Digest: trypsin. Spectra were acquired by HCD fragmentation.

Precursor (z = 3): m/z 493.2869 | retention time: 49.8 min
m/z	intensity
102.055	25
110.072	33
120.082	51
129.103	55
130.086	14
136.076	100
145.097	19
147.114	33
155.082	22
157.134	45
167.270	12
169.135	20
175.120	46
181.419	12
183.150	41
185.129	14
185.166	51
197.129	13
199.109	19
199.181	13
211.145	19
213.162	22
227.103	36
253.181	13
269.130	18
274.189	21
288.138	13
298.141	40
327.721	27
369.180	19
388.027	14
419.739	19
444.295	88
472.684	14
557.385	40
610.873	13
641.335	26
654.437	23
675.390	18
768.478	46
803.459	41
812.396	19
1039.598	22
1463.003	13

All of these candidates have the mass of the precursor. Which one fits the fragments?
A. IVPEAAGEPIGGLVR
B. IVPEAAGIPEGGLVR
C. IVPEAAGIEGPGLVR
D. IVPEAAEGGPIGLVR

Select D (IVPEAAEGGPIGLVR). Counting the matched b and y ions gives 5 for A, 5 for B, 5 for C and 9 for D.

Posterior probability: 0.99
Fragment matches: 175.120: y1 | 274.189: y2 | 444.295: y4 | 557.385: y5 | 654.437: y6 | 327.721: y6^2 | 768.478: y8 | 1039.598: y11 | 213.162: b2 | 185.166: a2 | 298.141: internal PEA | 369.180: internal PEAA | 102.055: imm(E)